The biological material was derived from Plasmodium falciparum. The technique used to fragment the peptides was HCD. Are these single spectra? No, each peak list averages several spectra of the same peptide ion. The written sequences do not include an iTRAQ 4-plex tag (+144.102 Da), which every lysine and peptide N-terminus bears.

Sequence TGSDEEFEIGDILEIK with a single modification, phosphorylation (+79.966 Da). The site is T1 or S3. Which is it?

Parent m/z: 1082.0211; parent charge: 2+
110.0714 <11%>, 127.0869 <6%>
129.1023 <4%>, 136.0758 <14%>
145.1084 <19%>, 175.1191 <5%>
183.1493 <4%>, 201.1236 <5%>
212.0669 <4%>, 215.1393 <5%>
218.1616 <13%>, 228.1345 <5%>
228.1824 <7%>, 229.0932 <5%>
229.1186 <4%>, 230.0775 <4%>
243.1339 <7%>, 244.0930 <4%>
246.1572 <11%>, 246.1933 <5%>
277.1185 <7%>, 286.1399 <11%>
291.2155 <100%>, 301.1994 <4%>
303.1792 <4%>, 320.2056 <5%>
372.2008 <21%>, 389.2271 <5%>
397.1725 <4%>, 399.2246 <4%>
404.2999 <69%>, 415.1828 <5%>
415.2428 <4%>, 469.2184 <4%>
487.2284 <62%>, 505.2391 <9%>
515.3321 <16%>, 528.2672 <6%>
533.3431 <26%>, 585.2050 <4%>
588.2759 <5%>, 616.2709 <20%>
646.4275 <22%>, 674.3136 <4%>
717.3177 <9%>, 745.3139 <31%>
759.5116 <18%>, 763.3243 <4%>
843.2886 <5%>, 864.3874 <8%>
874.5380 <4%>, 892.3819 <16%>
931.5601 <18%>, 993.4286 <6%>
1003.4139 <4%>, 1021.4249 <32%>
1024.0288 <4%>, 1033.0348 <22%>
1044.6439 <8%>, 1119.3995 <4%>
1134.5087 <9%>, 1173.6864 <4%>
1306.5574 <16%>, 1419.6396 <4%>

The modification sits at S3, so the peptide is TGS[+79.9663]DEEFEIGDILEIK. Ion evidence (b1 at 246.1572 and b2 at 303.1792) fits S3, not T1.

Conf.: high
Fragment matches: 291.2155 -> y1, 404.2999 -> y2, 533.3431 -> y3, 646.4275 -> y4, 759.5116 -> y5, 874.5380 -> y6, 931.5601 -> y7, 1044.6439 -> y8, 1173.6864 -> y9, 246.1572 -> b1, 303.1792 -> b2, 585.2050 -> b4, 843.2886 -> b6, 1119.3995 -> b8, 515.3321 -> y3-H2O, 372.2008 -> b3-H3PO4, 487.2284 -> b4-H3PO4, 616.2709 -> b5-H3PO4, 745.3139 -> b6-H3PO4, 892.3819 -> b7-H3PO4, 1021.4249 -> b8-H3PO4, 1134.5087 -> b9-H3PO4, 1306.5574 -> b11-H3PO4, 1419.6396 -> b12-H3PO4, 218.1616 -> a1, 1033.0348 -> precursor-H3PO4²⁺, 201.1236 -> int DI-CO, 215.1393 -> int EI-CO, 229.1186 -> int DI, 243.1339 -> int EI, 277.1185 -> int EF, 286.1399 -> int IGD, 399.2246 -> int IGDI, 415.1828 -> int EIGD, 145.1084 -> cleaved tag